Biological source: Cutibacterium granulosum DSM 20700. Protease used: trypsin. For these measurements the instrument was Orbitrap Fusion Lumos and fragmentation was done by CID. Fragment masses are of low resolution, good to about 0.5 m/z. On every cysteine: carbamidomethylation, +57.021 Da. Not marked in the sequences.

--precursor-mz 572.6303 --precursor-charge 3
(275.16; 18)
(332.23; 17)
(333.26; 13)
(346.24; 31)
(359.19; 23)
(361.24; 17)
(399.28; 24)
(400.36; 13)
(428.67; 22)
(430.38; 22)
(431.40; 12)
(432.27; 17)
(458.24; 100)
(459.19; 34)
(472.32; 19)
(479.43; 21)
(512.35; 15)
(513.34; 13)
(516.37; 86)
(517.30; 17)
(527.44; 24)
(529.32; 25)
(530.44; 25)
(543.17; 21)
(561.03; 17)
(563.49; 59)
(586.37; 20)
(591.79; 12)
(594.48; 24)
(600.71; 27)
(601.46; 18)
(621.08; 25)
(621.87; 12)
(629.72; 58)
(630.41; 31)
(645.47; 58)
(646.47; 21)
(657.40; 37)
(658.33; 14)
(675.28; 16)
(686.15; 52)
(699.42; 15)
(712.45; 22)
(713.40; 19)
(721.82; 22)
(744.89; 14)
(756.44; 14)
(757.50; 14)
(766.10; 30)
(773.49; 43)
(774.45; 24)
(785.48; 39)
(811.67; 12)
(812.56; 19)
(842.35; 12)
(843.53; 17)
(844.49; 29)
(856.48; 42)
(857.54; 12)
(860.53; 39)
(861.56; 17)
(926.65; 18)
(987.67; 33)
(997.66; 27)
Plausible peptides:
1. VGMAVAQQASQEGLAQK | 0.99
PTMs: none; Formula: C71H122N22O25S; Calculated monoisotopic mass: 1714.8672 Da; Mass error: +1.1 ppm; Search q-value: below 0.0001; Neutral mass: 1714.869 Da; Order taken from the database: V1-A4, Q8-A9, G13-L14, Q16-K17
Peaks accounted for: y2 (275.16), y3 (346.24), b4 (359.19), b5 (458.24), b5 isotope (459.19), b10 2+ (472.32), y5 (516.37), y5 isotope (517.30), b11-H2O 2+ (527.44), b6 (529.32), y11 2+ (594.48), b13 2+ or y12 2+ (629.72), y6 (645.47), y6 isotope (646.47), b7 (657.40), b7 isotope (658.33), b14 2+ (686.15), b15-H2O 2+ (712.45), y7-NH3 (756.44), y7 (773.49), y7 isotope (774.45), b8 or b16 2+ (785.48), b9 (856.48), b9 isotope (857.54), y8 (860.53), y8 isotope (861.56)